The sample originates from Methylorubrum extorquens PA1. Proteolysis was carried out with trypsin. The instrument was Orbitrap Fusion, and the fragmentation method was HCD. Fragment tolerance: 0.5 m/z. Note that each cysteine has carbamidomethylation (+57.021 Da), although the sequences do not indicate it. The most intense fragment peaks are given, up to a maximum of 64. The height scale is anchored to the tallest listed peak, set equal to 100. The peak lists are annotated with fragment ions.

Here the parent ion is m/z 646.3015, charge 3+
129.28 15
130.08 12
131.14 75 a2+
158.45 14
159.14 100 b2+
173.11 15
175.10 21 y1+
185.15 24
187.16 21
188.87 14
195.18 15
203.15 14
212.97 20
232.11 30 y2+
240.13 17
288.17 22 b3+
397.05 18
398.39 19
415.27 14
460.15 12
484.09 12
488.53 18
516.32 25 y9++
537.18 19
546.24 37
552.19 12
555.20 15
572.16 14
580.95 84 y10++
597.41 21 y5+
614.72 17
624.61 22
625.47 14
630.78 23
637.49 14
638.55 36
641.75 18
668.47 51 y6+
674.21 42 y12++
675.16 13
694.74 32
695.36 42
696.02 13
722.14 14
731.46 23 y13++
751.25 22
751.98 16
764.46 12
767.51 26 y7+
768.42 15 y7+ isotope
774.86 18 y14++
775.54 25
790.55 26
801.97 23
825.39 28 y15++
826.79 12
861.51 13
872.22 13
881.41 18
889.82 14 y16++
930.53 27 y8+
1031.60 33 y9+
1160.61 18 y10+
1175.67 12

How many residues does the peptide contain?
18 residues in total.

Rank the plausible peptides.
* SAETSDSVETYVAHLDGR: 0.99

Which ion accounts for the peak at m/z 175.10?
m/z 175.10: y1+, the last residue (R), charge 1+.

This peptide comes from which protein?
histidine kinase (TK0001_3029, A0A2N9AQJ6), residues 51 to 68; number of other genes with the same peptide: 2.

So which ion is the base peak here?
The peak at m/z 159.14 is the ion b2+, which here means the first 2 residues (SA), charge 1+.